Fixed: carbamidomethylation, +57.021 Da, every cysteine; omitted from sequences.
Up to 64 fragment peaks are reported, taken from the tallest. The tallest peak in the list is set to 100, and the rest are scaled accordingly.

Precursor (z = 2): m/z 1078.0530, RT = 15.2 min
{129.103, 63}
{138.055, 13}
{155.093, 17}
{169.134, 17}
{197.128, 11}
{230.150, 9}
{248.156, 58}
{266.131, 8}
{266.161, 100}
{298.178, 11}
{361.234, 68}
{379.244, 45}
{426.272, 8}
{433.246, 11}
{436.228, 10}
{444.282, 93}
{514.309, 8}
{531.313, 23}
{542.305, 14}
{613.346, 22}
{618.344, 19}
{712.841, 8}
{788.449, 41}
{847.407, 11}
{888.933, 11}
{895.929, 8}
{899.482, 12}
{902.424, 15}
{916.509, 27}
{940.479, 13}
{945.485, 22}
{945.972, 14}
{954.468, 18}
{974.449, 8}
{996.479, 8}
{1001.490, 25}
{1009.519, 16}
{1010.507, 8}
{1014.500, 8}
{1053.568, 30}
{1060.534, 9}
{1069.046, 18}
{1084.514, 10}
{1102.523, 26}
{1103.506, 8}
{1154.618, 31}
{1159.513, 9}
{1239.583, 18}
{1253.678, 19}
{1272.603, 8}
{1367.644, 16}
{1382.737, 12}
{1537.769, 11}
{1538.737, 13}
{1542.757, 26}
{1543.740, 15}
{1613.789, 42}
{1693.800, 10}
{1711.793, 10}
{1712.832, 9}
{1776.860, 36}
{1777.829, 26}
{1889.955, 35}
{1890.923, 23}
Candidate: unassigned

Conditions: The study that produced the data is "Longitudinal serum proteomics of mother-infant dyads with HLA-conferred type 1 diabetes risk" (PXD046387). The origin of the sample is Homo sapiens. Recorded for this sample: material: cord blood serum; clinical group: HLA-conferred type 1 diabetes risk; time: birth. Enzymatic digestion was performed using trypsin. The fragmentation method was HCD, and the measurements were made on Q Exactive HF.